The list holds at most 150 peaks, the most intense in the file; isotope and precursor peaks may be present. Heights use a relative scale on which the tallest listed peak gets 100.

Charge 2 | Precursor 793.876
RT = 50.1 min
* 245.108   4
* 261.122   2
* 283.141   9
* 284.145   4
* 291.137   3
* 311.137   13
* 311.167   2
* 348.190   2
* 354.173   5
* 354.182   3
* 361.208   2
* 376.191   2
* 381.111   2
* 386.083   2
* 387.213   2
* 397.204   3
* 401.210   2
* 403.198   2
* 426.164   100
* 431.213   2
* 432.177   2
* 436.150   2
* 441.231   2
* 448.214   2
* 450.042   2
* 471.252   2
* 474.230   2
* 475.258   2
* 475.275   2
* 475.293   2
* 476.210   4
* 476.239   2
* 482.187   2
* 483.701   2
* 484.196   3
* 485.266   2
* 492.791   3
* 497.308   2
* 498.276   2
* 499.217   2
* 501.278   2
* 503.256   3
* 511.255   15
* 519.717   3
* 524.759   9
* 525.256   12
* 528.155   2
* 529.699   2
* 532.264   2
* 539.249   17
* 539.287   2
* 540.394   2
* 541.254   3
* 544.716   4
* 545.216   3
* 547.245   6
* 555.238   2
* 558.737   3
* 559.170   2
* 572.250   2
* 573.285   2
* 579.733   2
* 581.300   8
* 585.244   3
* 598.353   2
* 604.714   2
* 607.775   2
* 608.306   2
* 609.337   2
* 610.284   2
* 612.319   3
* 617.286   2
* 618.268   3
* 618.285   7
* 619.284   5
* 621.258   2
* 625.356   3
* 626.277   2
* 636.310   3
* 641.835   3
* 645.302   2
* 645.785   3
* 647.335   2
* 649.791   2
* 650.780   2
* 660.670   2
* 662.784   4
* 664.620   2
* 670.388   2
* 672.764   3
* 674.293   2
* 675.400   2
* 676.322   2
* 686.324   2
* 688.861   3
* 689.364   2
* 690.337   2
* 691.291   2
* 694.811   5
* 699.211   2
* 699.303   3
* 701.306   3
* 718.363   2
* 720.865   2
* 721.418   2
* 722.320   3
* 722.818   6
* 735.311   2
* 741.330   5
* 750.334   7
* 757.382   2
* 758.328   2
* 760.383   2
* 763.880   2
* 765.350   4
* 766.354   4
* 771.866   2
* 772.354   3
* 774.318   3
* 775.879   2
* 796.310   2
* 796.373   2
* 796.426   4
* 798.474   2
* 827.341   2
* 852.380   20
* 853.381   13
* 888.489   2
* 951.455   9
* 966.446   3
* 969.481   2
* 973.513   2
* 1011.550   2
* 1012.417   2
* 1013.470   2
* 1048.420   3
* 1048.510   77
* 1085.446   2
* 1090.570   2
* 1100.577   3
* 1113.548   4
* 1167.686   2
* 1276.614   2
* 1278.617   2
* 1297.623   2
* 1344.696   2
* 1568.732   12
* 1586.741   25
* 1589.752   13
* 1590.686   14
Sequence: YFDLPVSFAAGEDR, high, 99%
PTMs: none; Molecular formula: C73H103N17O23; Matched intensity: 51%; Bonds covered: 10 of 13; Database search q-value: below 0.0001; From protein: Tat pathway signal sequence domain protein (CCNA_03909, A0A0H3ID02); Position in protein: 153-166; Precursor neutral mass: 1585.737 Da; Cleavage: one end was not made by the enzyme; Order taken from the database: Y1-F2, G11-E12, D13-R14
Fragment ions:
a2 283.141
a2 13C 284.145
b2 311.137
b3 426.164
y4 476.210
y9^2 476.239
a4 511.255
y10^2 524.759
b4 539.249
y5 547.245
y11^2 581.300
a5 608.306
y6 618.285
y6 13C 619.284
b5 636.310
y7 765.350
y8 852.380
y8 13C 853.381
y9 951.455
b8 969.481
y10 1048.510
y12 1276.614
b12 1297.623
p 1586.741

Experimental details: Source species: Caulobacter vibrioides NA1000. The enzyme used for digestion was trypsin. The peptides were measured on timsTOF Pro.